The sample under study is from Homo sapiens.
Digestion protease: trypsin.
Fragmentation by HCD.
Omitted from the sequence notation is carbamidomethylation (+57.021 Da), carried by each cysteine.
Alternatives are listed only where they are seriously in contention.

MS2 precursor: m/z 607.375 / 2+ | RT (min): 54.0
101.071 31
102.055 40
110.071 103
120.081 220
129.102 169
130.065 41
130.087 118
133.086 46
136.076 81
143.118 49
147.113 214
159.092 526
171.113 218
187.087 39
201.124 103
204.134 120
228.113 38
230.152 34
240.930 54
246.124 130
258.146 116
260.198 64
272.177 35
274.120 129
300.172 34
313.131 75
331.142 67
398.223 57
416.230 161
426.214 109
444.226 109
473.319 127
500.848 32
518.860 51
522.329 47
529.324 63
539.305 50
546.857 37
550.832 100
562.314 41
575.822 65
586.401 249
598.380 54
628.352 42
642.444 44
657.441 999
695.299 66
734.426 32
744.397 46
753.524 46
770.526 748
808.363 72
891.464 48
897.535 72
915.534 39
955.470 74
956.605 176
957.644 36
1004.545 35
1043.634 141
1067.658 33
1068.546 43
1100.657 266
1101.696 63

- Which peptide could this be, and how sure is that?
  * LGSWLAIRIGK	0.99

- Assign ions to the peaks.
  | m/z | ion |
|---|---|
| 129.102 | y1-H2O |
| 130.087 | y1-NH3 |
| 143.118 | a2 |
| 147.113 | y1 |
| 159.092 | Imm-W |
| 171.113 | b2 |
| 204.134 | y2 |
| 230.152 | a3 |
| 246.124 | int SW-CO |
| 258.146 | b3 |
| 272.177 | int WL-CO |
| 274.120 | int SW |
| 300.172 | int WL |
| 313.131 | int GSW-H2O |
| 331.142 | int GSW |
| 416.230 | a4 |
| 426.214 | b4-H2O |
| 444.226 | b4 |
| 473.319 | y4 |
| 522.329 | y9²⁺ |
| 539.305 | b5-H2O |
| 550.832 | y10²⁺ |
| 586.401 | y5 |
| 628.352 | b6 |
| 657.441 | y6 |
| 770.526 | y7 |
| 897.535 | b8 |
| 956.605 | y8 |
| 1043.634 | y9 |
| 1100.657 | y10 |

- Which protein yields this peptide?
  Tight junction protein 1 (TJP1, Q07157), residues 554 to 564.

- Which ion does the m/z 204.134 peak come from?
  The peak at m/z 204.134 comes from y2, that is, the last 2 residues (GK), charge 1+.